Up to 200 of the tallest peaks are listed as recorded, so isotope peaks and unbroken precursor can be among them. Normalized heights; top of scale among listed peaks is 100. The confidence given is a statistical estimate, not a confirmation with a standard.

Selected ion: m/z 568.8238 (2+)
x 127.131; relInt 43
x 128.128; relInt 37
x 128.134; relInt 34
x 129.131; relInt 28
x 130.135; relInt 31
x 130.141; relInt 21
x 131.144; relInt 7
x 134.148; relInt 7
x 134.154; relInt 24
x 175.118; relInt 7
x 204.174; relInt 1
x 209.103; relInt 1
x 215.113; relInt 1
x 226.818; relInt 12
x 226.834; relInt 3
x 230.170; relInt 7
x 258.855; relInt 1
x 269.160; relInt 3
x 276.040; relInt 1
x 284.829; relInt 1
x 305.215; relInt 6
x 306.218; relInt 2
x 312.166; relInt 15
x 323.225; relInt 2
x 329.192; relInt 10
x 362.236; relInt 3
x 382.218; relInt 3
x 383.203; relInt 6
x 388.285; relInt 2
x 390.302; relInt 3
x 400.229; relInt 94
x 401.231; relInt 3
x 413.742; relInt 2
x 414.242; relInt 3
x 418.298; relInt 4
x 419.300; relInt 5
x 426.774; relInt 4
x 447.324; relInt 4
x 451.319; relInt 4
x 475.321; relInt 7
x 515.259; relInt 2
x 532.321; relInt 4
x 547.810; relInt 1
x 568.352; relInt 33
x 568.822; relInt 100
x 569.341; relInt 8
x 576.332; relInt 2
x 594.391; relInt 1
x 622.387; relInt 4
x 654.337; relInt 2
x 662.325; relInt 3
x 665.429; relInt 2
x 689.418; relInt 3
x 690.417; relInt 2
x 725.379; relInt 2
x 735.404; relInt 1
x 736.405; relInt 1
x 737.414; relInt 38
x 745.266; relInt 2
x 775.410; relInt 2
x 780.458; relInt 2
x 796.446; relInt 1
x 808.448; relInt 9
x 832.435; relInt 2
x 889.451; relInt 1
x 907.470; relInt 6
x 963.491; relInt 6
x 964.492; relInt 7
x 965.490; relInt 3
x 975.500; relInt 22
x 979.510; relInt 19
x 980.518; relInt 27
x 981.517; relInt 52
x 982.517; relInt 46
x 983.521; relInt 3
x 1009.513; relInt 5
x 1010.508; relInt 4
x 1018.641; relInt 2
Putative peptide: [TMTpro]-GLFDAPGR (99%)
Chemical formula: C45[13C]7H82N12[15N]2O14
Error: +1.8 ppm
Share of listed intensity explained: 63%
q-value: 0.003
Precursor neutral mass: 1135.633 Da
Cleavage: one end was not made by the enzyme
Fragment ions:
ion	m/z
reporter ion	127.131
reporter ion	128.128
reporter ion	128.134
reporter ion	129.131
reporter ion	130.135
reporter ion	130.141
reporter ion	131.144
reporter ion	134.148
reporter ion	134.154
y1	175.118
y2-NH3	215.113
tag ion	305.215
tag ion isotope	306.218
y3-NH3	312.166
y3	329.192
b1	362.236
y4-H2O	382.218
y4-NH3	383.203
y4	400.229
y4 isotope	401.231
a2	447.324
b2	475.321
y5	515.259
p++	568.822
a3	594.391
b3	622.387
y6	662.325
b4	737.414
y7	775.410
a5	780.458
b5	808.448

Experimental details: Digest: trypsin. Instrument = Orbitrap Fusion Lumos.